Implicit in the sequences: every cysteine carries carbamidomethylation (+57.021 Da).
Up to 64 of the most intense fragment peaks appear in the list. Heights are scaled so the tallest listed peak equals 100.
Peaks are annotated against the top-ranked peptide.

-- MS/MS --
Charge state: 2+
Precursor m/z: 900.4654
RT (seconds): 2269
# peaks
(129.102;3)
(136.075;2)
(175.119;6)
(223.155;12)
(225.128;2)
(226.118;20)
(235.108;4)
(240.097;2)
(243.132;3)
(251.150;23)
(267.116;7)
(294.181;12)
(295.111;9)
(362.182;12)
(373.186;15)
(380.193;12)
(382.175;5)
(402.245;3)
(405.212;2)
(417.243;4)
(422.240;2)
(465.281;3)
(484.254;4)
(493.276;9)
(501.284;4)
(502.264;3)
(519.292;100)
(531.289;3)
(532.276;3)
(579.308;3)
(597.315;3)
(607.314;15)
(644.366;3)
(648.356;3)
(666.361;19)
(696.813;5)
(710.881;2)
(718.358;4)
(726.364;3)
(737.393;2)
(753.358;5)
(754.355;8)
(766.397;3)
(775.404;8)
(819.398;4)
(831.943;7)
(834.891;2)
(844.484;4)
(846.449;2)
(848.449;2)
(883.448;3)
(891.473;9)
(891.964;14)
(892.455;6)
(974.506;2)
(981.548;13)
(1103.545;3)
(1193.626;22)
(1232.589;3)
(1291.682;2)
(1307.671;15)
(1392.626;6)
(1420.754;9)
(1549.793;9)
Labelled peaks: 175.119 (y1), 223.155 (a2), 243.132 (internal-LE), 251.150 (b2), 362.182 (b3-H2O), 380.193 (b3), 402.245 (y3), 465.281 (a4), 493.276 (b4), 531.289 (y4), 597.315 (y10 2+), 607.314 (b5), 644.366 (y5), 710.881 (y12 2+), 766.397 (y13-H2O 2+), 775.404 (y13 2+), 819.398 (b7), 831.943 (y14 2+), 844.484 (y7), 891.473 (prec-H2O 2+), 891.964 (prec-NH3 2+), 981.548 (y8), 1193.626 (y10), 1307.671 (y11), 1420.754 (y12), 1549.793 (y13)
What it could be: {"HLEINPDHSIIENLR": 0.90}
PTMs: none
Molecular formula: C78H126N24O25
Theoretical neutral mass: 1798.9326 Da
Mass error: -9.1 ppm
Matched intensity: 44%
Bond coverage: 11 of 14
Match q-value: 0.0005
Source protein: Heat shock protein 83 (PSYICH_LOCUS6108, A0A9P0GD21)
Observed mass: 1798.916 Da

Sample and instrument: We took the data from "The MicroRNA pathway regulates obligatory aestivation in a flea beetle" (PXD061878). The material is from Psylliodes chrysocephalus. The sample: material: whole body, adult females (pool of 4). Enzyme used for proteolysis: trypsin. Instrument used: Q Exactive. Fragmentation used: HCD.